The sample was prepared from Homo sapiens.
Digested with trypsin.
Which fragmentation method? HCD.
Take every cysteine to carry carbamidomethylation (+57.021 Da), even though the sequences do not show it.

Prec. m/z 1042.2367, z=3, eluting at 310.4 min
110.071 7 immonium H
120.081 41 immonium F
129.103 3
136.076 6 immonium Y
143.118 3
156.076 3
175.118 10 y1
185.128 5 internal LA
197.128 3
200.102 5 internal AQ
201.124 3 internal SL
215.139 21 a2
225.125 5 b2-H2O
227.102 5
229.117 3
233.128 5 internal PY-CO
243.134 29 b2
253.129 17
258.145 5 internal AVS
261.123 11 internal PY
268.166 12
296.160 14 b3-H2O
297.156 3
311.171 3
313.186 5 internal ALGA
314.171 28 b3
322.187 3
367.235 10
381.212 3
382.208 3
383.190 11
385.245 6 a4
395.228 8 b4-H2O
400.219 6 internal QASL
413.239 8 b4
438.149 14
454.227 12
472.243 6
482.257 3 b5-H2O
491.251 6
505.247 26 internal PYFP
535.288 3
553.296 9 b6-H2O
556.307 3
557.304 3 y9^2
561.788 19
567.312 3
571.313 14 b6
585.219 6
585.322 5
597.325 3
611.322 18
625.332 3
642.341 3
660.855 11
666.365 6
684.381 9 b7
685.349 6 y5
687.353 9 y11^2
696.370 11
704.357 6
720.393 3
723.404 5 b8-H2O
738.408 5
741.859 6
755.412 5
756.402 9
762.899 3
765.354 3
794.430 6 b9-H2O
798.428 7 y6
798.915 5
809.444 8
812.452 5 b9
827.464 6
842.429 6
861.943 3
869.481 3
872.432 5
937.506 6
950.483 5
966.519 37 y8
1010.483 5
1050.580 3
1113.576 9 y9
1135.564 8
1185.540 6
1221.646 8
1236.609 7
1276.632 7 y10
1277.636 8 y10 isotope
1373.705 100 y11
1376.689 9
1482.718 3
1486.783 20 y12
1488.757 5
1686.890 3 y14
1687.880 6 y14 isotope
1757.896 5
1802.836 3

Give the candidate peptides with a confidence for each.
ELAVSALGAIATAAQASLLPYFPAIMEHLR
Confidence: 99%

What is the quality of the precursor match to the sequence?
A theoretical m/z of 1042.2336 puts the error at +2.9 ppm.